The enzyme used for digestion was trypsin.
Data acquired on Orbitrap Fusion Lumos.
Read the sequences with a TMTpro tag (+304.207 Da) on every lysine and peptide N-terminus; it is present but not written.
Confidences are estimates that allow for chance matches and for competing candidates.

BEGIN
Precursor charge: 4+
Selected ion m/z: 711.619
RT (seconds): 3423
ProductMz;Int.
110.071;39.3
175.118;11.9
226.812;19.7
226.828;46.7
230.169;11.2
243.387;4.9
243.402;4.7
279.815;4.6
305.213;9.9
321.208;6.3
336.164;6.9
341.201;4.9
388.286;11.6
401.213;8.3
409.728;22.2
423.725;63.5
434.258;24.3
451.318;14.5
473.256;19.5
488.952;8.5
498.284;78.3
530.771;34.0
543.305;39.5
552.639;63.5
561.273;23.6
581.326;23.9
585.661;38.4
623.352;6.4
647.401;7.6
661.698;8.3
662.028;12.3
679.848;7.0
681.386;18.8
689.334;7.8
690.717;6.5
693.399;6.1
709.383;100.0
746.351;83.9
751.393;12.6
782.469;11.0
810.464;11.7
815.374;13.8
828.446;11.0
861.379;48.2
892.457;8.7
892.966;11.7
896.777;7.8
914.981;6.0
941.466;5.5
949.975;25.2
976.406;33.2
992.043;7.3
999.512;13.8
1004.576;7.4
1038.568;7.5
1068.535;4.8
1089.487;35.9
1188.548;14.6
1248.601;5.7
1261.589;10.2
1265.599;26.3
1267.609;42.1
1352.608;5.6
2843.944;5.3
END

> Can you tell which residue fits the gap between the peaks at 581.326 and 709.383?
The interval measures 128.057 and matches glutamine (Q), residue mass 128.059.

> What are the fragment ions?
175.12	y1
561.27	y6
689.33	y7
746.35	y8
861.38	y9
976.41	y10
1089.49	y11
1188.55	y12
892.46	y14++
949.98	y15++
999.51	y16++
434.26	b1
581.33	b2
709.38	b3
423.73	b4++
473.26	b5++
530.77	b6++
498.28	b7+++
828.45	b8++
552.64	b8+++
585.66	b9+++
623.35	b10+++
992.04	b11++
661.70	b11+++
336.16	y7-H2O++
941.47	y15-NH3++
681.39	a3
647.40	internal VDK
810.46	internal VDKY
110.07	immonium H
305.21	cleaved tag
662.03	b11+++ iso1
892.97	y14++ iso1

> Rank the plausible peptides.
- EFQHVDKYVLDN(deam)GQGGSGQR [0.99]

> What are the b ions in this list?
b1, b2, b3, b4, b5, b6, b7, b8, b9, b10 and b11.

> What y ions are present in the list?
y1, y6, y7, y8, y9, y10, y11, y12, y14, y15 and y16.